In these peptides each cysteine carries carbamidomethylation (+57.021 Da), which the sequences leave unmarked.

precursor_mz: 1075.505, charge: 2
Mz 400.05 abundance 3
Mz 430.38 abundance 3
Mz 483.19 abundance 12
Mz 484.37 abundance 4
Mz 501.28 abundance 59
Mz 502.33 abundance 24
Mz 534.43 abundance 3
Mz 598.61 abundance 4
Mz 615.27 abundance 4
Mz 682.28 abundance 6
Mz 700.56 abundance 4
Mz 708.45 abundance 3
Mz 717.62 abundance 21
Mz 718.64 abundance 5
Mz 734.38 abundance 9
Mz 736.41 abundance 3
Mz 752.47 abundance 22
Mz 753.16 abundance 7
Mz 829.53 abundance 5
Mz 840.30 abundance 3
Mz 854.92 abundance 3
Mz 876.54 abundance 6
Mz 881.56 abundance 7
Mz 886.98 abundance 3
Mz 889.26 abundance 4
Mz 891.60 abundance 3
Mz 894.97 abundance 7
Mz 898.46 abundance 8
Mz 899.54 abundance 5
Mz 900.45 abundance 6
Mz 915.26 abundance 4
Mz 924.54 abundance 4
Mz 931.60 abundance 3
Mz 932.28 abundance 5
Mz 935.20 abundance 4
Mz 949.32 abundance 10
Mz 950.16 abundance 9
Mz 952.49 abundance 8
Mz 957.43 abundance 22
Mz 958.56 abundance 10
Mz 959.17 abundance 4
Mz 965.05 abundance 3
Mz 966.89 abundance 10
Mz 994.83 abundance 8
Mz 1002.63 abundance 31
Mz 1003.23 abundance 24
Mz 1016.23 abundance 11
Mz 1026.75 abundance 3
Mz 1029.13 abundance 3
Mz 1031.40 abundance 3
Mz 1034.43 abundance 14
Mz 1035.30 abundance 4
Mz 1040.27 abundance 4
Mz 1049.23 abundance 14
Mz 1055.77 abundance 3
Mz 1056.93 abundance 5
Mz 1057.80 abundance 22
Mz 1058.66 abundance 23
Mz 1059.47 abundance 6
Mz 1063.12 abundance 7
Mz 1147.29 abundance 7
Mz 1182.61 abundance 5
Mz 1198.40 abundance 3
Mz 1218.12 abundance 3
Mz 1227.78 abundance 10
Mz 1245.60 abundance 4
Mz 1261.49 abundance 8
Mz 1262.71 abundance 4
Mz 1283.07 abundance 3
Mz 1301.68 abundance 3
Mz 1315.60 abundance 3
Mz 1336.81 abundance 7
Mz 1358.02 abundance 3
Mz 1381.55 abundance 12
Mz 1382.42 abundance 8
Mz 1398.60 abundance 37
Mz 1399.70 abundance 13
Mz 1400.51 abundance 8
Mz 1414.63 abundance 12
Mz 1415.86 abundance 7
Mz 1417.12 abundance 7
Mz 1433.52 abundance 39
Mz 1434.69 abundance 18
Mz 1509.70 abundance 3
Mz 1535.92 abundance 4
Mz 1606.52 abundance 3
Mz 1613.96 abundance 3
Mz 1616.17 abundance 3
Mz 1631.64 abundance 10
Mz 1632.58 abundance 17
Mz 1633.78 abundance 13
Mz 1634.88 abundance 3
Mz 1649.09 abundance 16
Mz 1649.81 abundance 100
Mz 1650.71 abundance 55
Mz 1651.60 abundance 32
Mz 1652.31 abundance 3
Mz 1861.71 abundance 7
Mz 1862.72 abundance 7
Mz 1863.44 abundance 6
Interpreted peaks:
- 483.19: b4-H2O or y5-H2O
- 501.28: y5 or b4
- 615.27: b5
- 717.62: b13 2+ or y7
- 734.38: b6-H2O
- 752.47: b6
- 957.43: y18 2+
- 966.89: b18 2+
- 1002.63: b19 2+
- 1003.23: y10
- 1034.43: b9
- 1035.30: b9 13C
- 1261.49: b11
- 1381.55: y14-NH3
- 1382.42: y14-NH3 13C
- 1398.60: y14
- 1399.70: y14 13C
- 1433.52: b13
- 1434.69: b13 13C
- 1535.92: y15
- 1631.64: b15-H2O or y16-H2O
- 1632.58: b15-NH3 or y16-NH3
- 1649.81: y16
- 1650.71: y16 13C
- 1861.71: b17
- 1862.72: b17 13C
Match: VHYTNHPGQLNGDTDPDAAK - high
Formula: C91H136N28O33
Bonds covered: 11 of 19
Protein: Glycoside hydrolase family 16 protein (M408DRAFT_330540, A0A0C3B588)
Position in protein: 167-186
Species: Serendipita vermifera
Measured neutral mass: 2148.995 Da
Residues the ladder does not order: V1-H2, Y3-T4, P7-Q9, G12-D13, T14-D17

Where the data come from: Derived from Serendipita vermifera MAFF 305830. Conditions of this sample: method: 2D LC-MS/MS, LTQ Orbitrap. Digestion of the proteins employed trypsin. The fragment scans are low resolution (about ±0.5 m/z).